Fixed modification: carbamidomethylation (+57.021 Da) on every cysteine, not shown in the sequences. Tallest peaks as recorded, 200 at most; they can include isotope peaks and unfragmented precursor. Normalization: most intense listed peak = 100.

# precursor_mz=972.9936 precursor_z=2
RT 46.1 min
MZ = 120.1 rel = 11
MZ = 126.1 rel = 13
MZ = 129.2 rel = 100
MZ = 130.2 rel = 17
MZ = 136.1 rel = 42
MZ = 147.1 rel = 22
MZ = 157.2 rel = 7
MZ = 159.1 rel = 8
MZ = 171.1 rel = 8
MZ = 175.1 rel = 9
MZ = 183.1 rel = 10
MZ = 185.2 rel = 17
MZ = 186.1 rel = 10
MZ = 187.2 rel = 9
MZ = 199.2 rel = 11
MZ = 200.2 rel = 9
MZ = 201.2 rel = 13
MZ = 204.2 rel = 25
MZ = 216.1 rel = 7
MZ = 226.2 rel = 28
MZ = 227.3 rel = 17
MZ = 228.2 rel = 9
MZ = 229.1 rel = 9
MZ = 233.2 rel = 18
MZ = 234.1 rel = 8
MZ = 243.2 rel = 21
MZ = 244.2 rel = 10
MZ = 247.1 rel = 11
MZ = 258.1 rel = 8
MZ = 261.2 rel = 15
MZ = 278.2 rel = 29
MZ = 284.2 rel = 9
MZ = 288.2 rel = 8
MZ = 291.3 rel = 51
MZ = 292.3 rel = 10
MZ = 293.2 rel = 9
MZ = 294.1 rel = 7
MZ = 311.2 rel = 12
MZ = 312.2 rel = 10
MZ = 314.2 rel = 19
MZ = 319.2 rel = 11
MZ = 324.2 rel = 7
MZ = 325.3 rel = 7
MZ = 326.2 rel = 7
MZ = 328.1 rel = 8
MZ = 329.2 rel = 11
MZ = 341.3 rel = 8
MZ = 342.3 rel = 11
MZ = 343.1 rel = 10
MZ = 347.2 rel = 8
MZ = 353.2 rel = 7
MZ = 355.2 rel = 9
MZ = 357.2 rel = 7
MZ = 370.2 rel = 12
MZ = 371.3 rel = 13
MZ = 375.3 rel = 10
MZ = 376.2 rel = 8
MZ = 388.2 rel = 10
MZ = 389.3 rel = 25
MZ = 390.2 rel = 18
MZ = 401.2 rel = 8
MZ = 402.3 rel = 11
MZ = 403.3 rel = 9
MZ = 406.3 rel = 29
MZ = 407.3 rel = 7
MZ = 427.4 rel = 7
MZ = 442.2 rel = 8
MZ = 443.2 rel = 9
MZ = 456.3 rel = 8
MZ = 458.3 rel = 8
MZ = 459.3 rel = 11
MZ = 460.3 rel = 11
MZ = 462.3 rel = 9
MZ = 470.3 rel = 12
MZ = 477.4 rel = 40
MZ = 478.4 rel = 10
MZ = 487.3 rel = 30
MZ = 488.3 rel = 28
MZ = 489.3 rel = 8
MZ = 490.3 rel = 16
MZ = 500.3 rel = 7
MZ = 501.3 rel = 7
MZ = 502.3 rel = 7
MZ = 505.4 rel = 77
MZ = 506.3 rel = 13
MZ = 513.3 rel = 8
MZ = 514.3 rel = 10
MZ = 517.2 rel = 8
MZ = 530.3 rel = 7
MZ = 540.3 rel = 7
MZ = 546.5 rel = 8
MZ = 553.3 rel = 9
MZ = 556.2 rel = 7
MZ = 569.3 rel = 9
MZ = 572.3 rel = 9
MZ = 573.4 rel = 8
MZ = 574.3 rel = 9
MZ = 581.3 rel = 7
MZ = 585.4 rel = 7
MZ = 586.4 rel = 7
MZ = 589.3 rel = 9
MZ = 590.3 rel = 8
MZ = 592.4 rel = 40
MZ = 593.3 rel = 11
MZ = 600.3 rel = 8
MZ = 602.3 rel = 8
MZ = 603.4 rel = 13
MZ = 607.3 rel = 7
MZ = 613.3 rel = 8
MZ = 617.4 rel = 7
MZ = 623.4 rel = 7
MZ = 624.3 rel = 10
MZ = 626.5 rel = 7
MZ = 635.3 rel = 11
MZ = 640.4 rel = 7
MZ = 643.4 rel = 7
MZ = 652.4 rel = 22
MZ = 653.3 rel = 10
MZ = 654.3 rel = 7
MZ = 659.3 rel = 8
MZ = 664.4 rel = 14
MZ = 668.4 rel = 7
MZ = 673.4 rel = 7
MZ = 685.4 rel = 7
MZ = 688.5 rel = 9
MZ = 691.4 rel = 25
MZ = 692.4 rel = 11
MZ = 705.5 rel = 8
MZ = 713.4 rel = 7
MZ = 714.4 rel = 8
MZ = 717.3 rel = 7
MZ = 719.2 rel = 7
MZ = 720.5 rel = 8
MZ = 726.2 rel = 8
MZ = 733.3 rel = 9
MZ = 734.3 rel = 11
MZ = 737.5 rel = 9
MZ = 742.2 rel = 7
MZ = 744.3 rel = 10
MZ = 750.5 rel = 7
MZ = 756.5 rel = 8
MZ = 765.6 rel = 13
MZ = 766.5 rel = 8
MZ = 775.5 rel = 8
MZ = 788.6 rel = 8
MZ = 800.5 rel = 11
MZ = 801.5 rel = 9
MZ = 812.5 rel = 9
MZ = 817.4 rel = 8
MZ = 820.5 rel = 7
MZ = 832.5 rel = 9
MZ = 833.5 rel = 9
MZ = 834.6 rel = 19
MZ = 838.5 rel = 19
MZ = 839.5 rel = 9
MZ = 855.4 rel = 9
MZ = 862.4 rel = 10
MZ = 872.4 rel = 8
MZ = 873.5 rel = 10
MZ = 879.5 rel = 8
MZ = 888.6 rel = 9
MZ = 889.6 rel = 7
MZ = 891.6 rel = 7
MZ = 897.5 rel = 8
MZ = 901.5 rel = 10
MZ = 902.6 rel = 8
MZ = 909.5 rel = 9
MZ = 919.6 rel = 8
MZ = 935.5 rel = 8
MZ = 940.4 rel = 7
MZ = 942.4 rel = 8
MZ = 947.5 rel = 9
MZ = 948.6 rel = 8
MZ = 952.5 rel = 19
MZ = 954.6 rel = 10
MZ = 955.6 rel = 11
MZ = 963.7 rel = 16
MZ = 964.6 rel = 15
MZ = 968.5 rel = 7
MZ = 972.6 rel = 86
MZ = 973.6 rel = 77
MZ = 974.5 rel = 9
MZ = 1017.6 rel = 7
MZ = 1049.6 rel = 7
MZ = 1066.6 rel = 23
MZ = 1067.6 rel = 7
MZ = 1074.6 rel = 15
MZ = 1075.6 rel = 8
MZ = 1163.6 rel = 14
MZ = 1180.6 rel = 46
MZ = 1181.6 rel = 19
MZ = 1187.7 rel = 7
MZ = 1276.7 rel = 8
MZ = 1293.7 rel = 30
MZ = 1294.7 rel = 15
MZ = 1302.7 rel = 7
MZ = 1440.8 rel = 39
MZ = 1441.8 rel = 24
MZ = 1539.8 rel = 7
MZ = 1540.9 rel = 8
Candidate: YNKVFINNNFVDSVSGK
Match probability: 99%
Next best: none close
Modified residues: none
Calculated monoisotopic mass: 1943.9741 Da
Cleavages seen: 14 of 16
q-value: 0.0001
Organism: Exaiptasia diaphana
Measured neutral mass: 1943.973 Da
Residues the ladder does not order: Y1-N2, S13-V14
Fragment annotation: y1 +K at 147.1, y2 +G at 204.2, y3 +S at 291.3, y5 +SV at 477.4, y6 +D at 592.4, y7 +V at 691.4, y8 +F at 838.5, y9 +N at 952.5, y10 +N at 1066.6, y11 +N at 1180.6, y12 +I at 1293.7, y13 +F at 1440.8, y14 +V at 1539.8, y15^2 +K at 834.6, b2 +YN at 278.2, b3 +K at 406.3, b4 +V at 505.4, b5 +F at 652.4, b6 +I at 765.6, b7 +N at 879.5, y1-18 at 129.2, y5-18 at 459.3, y5-17 at 460.3, y6-18 at 574.3, y7-18 at 673.4, y8-18 at 820.5, y9-17 at 935.5, y10-17 at 1049.6, y11-17 at 1163.6, y12-17 at 1276.7, b2-17 at 261.2, b3-18 at 388.2, b3-17 at 389.3, b4-18 at 487.3, b5-17 at 635.3, b7-17 at 862.4, a6 at 737.5, immonium F at 120.1, b3 isotope at 407.3, y5 isotope at 478.4, b4 isotope at 506.3, y6 isotope at 593.3, b5 isotope at 653.3, y7 isotope at 692.4, b6 isotope at 766.5, y8 isotope at 839.5, y10 isotope at 1067.6, y11 isotope at 1181.6, y12 isotope at 1294.7, y13 isotope at 1441.8, y14 isotope at 1540.9

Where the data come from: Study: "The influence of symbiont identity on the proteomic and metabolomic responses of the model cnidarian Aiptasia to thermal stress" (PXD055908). The analysed material came from Exaiptasia diaphana. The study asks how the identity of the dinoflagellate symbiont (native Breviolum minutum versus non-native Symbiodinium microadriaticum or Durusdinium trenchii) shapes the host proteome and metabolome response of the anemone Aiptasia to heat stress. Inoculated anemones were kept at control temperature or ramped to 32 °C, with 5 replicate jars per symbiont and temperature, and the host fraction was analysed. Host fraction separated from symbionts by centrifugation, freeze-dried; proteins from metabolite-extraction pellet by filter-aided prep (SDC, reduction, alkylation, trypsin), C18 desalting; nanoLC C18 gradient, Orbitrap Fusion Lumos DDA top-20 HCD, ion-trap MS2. The sample: material: host tissue fraction (symbionts removed). The sample was digested using trypsin. The instrument in this experiment was Orbitrap Fusion Lumos; ions were fragmented by HCD. The fragment scans are low resolution (about ±0.5 m/z).